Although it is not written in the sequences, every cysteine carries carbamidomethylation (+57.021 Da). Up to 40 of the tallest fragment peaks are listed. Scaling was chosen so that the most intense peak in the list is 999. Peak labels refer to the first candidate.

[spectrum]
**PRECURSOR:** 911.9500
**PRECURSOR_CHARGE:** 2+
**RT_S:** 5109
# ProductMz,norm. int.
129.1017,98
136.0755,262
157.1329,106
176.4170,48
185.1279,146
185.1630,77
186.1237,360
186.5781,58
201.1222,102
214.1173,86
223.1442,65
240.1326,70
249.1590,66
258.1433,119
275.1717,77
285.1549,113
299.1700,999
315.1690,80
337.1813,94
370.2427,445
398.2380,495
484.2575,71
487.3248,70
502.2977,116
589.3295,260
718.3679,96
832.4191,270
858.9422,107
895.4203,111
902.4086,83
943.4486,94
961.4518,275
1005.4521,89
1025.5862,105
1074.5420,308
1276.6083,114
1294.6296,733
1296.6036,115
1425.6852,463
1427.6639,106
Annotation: 275.1717 is y2 +QK; 502.2977 is y4 +NL; 589.3295 is y5 +S; 718.3679 is y6 +E; 832.4191 is y7 +N; 961.4518 is y8 +E; 1074.5420 is y9 +L; 1294.6296 is y11 +GY; 1425.6852 is y12 +M; 185.1279 is b2 +LA; 299.1700 is b3 +N; 398.2380 is b4 +V; 129.1017 is y1-H2O; 258.1433 is y2-NH3; 370.2427 is y3-H2O; 943.4486 is y8-H2O; 1276.6083 is y11-H2O; 157.1329 is a2; 186.1237 is int. NV-CO; 214.1173 is int. NV; 285.1549 is int. ANV; 136.0755 is Imm-Y
What it could be:
* LANVMGYLENESNLQK: 99%
Modifications: none; Calculated mass: 1821.8931 Da; Share of listed intensity explained: 80%; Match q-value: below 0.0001; Order not fixed by the main ion series: L1-A2, G6-Y7, N13-L14, Q15-K16

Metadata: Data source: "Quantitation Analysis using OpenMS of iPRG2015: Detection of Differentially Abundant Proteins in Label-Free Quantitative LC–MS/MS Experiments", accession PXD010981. Sample origin: Saccharomyces cerevisiae. The sample: strain: S288c (ATCC 204508); material: tryptic digest of whole cells with spiked-in protein digests; spike-in mixture: sample 1. Protein cleavage by trypsin. MS instrument: Q Exactive | fragmentation: HCD.